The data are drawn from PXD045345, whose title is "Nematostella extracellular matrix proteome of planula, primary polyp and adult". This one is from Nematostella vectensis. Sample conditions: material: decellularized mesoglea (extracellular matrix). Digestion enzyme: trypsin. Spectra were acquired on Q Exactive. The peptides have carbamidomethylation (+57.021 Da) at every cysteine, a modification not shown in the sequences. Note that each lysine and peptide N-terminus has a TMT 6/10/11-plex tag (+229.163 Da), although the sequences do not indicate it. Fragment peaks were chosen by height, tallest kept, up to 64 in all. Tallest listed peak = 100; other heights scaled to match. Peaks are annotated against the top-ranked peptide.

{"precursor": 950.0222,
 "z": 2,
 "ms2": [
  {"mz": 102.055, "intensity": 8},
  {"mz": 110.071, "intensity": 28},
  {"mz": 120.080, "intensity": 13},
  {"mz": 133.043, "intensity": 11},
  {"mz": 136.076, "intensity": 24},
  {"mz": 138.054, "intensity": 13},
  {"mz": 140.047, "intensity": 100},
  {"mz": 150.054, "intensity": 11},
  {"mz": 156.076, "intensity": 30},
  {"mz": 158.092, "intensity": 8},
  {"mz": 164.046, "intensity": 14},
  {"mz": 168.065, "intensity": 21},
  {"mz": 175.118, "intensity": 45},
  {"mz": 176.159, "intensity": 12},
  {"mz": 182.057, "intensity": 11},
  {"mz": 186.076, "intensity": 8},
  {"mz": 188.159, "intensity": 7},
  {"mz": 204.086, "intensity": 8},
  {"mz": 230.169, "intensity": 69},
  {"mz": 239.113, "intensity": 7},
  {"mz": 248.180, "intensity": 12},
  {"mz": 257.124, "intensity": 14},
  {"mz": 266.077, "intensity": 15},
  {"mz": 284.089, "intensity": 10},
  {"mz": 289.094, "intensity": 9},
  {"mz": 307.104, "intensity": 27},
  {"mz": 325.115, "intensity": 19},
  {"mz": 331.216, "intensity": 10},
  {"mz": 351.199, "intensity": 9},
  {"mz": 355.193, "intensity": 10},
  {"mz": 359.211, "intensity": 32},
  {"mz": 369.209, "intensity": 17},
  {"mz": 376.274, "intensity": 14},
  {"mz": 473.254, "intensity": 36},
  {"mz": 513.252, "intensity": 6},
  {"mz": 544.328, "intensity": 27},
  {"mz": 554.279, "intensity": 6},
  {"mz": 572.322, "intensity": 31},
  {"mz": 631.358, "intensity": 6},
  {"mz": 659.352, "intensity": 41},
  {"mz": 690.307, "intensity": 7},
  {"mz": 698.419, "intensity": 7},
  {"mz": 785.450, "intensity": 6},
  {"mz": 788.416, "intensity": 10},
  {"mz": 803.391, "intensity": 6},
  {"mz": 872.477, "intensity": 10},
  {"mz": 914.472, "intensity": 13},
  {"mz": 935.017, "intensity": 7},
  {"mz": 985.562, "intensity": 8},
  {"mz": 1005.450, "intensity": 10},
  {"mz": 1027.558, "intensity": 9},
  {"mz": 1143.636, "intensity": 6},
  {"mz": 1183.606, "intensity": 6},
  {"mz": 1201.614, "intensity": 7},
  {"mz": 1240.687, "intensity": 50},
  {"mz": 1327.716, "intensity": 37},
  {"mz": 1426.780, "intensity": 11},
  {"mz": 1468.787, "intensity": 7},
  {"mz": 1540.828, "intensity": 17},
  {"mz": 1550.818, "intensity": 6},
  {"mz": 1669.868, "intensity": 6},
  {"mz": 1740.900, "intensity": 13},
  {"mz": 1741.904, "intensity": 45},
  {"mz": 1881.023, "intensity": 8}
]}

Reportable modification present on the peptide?
No, none.

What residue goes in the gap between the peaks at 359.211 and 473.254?
The gap is 114.043, which matches asparagine (N), residue mass 114.043.

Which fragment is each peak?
[(175.118, "y1 +R"), (698.419, "y6"), (785.450, "y7 +S"), (872.477, "y8 +S"), (985.562, "y9 +I"), (1143.636, "y11 +SA"), (1240.687, "y12 +P"), (1327.716, "y13 +S"), (1426.780, "y14 +V"), (1540.828, "y15 +N"), (359.211, "b1 +E"), (473.254, "b2 +N"), (572.322, "b3 +V"), (659.352, "b4 +S"), (914.472, "b7 +PSA"), (1027.558, "b8 +I"), (1201.614, "b10 +SS"), (158.092, "y1-NH3"), (1183.606, "b10-H2O"), (331.216, "a1"), (544.328, "a3"), (631.358, "a4"), (369.209, "int PSAI"), (102.055, "immonium E"), (230.169, "whole tag")]

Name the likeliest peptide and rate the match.
ENVSPSAISSPILAER
Chance of being right: 99%

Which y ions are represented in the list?
y1, y6, y7, y8, y9, y11, y12, y13, y14 and y15.

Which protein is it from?
Uncharacterized protein (NEMVEDRAFT_v1g241923, A7S061), residues 38 to 53.

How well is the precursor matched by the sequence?
Error in ppm: -0.7 (calculated m/z 950.0229).

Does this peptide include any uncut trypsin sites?
Missed cleavages: none.